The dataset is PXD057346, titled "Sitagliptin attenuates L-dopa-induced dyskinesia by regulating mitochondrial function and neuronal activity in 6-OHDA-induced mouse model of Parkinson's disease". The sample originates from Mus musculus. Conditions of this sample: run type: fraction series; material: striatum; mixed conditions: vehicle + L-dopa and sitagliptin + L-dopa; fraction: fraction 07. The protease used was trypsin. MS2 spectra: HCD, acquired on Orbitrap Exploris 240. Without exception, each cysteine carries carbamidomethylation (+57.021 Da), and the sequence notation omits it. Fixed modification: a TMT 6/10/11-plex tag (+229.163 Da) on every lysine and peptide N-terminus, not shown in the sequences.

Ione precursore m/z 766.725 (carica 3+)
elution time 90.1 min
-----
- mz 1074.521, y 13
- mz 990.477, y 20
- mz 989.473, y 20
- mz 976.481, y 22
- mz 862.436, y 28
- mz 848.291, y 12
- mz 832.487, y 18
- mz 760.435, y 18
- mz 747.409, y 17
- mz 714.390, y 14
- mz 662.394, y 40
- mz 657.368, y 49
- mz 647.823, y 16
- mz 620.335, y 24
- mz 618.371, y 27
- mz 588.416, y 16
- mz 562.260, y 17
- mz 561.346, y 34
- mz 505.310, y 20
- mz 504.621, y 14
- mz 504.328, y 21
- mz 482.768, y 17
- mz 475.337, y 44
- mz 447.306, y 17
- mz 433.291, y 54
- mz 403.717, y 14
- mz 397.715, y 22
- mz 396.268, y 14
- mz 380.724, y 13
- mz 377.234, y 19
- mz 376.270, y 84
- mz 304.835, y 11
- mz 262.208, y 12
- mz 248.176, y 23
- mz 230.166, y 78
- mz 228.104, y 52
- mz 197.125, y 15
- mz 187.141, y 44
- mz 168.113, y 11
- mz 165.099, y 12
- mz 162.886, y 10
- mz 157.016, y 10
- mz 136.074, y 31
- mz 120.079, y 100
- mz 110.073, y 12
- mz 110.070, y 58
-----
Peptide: FLQEDNM[Oxidation]ETLDEIVK
Match confidence: 99%
Modified residues: oxidation on M7
Calculated monoisotopic mass: 2297.1867 Da
Matched intensity: 37%
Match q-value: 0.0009
Protein match: Cytochrome P450 4X1 (Cyp4x1, Q6A152)
Protein positions: 60-74
Annotated peaks: immonium F 120.079; tag ion 230.166; y1 376.270; b1 377.234; y2 475.337; y3 588.416; b3 618.371; b4 747.409; y5 832.487; b5 862.436; b6 976.481